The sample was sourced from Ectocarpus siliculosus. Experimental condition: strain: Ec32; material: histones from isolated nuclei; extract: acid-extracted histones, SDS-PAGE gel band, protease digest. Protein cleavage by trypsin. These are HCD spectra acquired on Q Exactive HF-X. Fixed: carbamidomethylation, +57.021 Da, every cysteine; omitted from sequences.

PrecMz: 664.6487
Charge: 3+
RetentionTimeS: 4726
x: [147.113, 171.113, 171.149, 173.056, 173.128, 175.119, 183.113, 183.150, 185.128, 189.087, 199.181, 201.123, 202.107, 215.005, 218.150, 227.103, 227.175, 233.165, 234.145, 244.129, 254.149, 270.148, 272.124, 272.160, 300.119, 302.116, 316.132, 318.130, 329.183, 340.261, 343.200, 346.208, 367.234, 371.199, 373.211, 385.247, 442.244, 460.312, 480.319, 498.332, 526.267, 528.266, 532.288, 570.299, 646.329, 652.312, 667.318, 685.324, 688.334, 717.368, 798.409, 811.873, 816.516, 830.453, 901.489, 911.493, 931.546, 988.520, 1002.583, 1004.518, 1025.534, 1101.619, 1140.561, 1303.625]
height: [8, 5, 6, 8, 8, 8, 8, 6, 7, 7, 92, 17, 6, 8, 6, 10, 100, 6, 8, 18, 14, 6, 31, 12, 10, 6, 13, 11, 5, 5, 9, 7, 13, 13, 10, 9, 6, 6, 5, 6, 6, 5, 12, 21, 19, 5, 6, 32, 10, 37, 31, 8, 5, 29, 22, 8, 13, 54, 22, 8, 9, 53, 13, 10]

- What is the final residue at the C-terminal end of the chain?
  Residue: lysine (K).

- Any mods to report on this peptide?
  No, there is none to report.

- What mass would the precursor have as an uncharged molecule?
  The neutral mass is 1990.924 Da, from (m/z − 1.00728) × 3.

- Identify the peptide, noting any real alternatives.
  NGVVTSMYDNLLDGAAHSK (90%)

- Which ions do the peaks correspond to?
  147.113	y(1)
234.145	y(2)
371.199	y(3)
442.244	y(4)
570.299	y(6)
652.312	y(12) 2+
667.318	y(7)-H2O
685.324	y(7)
798.409	y(8)
811.873	y(15) 2+
911.493	y(9)
1025.534	y(10)
1140.561	y(11)
1303.625	y(12)

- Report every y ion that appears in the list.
  y1, y2, y3, y4, y6, y7, y8, y9, y10, y11, y12 and y15.